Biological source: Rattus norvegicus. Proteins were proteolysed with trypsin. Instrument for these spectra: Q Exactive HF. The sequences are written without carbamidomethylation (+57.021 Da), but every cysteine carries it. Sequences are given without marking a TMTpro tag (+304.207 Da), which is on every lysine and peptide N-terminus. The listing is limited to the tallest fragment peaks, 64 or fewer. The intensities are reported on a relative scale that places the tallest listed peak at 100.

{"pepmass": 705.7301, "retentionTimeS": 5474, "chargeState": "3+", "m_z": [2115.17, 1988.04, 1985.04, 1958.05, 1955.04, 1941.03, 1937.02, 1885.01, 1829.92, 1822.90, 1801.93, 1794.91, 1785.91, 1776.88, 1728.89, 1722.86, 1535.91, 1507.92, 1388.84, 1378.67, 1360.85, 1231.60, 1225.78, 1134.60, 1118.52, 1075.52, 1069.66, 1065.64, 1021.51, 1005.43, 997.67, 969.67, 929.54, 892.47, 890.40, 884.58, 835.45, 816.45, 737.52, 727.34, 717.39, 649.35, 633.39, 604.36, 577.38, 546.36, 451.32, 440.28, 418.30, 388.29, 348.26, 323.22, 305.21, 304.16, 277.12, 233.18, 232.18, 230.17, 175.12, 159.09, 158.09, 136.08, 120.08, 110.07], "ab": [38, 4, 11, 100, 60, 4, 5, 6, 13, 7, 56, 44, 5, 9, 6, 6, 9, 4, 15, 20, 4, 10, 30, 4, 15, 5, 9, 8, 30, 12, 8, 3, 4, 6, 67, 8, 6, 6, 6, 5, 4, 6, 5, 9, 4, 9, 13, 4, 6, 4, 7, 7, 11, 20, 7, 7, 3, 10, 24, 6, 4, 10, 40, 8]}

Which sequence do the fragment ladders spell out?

The uncharged mass of the precursor at m/z 705.7301 (3+) is 2114.168 Da.

From a start of water plus a proton (19.018), the y ions read from the C-terminal end:
y1 175.12: +156.10 = R
y2 304.16: +129.04 = E
y 727.34: +423.18 = an unread stretch
y 890.40: +163.06 = Y
y 1005.43: +115.03 = D
y 1118.52: +113.09 = L/I
y 1231.60: +113.08 = L/I
y 1378.67: +147.07 = F
Intact peptide (MH+) less the final y ion: 736.51 = K(+304.21) with the terminal +304.21

b-ion ladder, read starting at the N-terminus, from a single proton (1.007):
b1 737.52: +736.51 = K(+304.21) with the terminal +304.21
b2 884.58: +147.06 = F
b3 997.67: +113.09 = L/I
b5 1225.78: +228.11 = a mass that would fit D + L/I, or E + V, or M + P
b6 1388.84: +163.06 = Y
b7 1535.91: +147.07 = F

Between the cleavages of b 1535.91 and y 304.16, by the precursor mass: 276.11 = a mass that would fit E + F

Sequence with mass gaps: KFLLDYF<276.11>ER. Mass does not tell L from I, so L stands for either.

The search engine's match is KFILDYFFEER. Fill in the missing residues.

276.11: FE, 276.111 by calculation
The peptide's calculated mass is 2114.170 Da.

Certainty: firm
Interpreted peaks:
120.08 → imm. F
136.08 → imm. Y
158.09 → y1-NH3
175.12 → y1
304.16 → y2
305.21 → tag ion
727.34 → y5
737.52 → b1
884.58 → b2
890.40 → y6
969.67 → a3
997.67 → b3
1005.43 → y7
1118.52 → y8
1225.78 → b5
1231.60 → y9
1360.85 → a6
1378.67 → y10
1388.84 → b6
1507.92 → a7
1535.91 → b7
2115.17 → prec